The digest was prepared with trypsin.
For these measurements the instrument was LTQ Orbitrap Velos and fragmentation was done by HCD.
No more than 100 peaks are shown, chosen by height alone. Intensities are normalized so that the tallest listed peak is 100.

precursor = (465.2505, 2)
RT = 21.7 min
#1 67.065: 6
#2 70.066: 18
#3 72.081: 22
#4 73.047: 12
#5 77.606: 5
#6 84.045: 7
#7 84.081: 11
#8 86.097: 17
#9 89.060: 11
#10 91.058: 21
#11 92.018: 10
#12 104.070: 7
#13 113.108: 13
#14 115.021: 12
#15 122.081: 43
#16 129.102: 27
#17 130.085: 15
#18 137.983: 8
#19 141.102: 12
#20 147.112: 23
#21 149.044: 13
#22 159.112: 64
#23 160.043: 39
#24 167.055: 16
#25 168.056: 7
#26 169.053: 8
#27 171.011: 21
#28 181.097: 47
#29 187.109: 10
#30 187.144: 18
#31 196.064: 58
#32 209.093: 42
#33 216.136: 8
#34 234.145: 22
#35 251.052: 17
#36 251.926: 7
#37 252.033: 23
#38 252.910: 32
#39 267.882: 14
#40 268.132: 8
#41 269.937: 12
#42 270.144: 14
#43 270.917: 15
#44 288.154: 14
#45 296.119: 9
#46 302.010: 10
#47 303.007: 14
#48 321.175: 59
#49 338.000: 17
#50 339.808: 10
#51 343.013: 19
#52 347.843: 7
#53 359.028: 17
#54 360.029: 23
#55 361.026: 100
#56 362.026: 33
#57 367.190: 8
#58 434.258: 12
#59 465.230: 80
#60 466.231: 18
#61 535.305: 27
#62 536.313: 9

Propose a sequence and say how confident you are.
1. [Gln->pyro-Glu]-QPSVTISSK | 99%

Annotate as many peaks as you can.
321.175: y(3); 181.097: a(2); 209.093: b(2); 535.305: y(5); 129.102: y(1)-H2O; 147.112: y(1); 234.145: y(2); 72.081: imm V; 70.066: imm P; 86.097: imm L/I; 130.085: y(1)-NH3; 270.144: int SVT-H2O; 288.154: int SVT; 434.258: y(4); 84.081: imm K-NH3; 296.119: b(3); 536.313: y(5) isotope; 268.132: a(3); 216.136: y(2)-H2O; 84.045: a(1)

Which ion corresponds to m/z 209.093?
The ion b(2) accounts for m/z 209.093: the first 2 residues (QP), charge 1+.

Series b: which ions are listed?
b2 and b3.

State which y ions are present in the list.
y1, y2, y3, y4 and y5.

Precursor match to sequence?
By calculation the m/z is 465.2506, which means an error of -0.1 ppm.